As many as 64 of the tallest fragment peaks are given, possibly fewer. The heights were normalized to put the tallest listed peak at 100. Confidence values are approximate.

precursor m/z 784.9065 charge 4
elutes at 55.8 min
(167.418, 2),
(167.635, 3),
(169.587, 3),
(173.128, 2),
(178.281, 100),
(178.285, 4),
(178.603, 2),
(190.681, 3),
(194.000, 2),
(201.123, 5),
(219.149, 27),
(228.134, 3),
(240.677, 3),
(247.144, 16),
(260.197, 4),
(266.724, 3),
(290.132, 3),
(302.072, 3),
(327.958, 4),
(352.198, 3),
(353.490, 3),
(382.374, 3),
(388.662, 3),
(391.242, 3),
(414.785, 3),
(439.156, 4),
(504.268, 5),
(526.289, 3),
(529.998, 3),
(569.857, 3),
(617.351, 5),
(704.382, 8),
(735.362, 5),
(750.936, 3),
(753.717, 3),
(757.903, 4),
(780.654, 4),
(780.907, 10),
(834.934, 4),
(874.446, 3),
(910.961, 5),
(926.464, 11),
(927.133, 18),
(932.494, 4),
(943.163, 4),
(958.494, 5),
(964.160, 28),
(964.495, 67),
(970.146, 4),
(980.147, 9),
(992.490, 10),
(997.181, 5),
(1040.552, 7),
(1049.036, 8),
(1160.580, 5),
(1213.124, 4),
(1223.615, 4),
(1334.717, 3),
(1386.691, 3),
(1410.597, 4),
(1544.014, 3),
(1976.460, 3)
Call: FVLSAGHGSALLYSM[+15.9949]LHLSGFDLSIEDLK
Confidence: confident, 99%
Alternatives: none found
PTMs: oxidation on M15; Mass error: +0.6 ppm; Bonds covered: 14 of 28; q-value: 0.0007; Species: Bacillus subtilis; Precursor neutral mass: 3135.597 Da
Fragment annotation: 219.15 = a2, 247.14 = b2, 260.20 = y2, 504.27 = y4, 617.35 = y5, 704.38 = y6, 780.65 = prec-17(4+), 780.91 = prec-17(4+)+i, 910.96 = y16(2+), 926.46 = y26(3+), 932.49 = y8, 964.16 = y27(3+), 964.50 = y27(3+)+i, 992.49 = y17(2+), 997.18 = y28(3+), 1040.55 = b11, 1049.04 = y18(2+), 1160.58 = b22(2+), 1213.12 = y22(2+), 1223.62 = y11

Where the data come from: Derived from Bacillus subtilis subsp. subtilis str. 168. Digest: trypsin. Acquisition instrument: Orbitrap Fusion Lumos.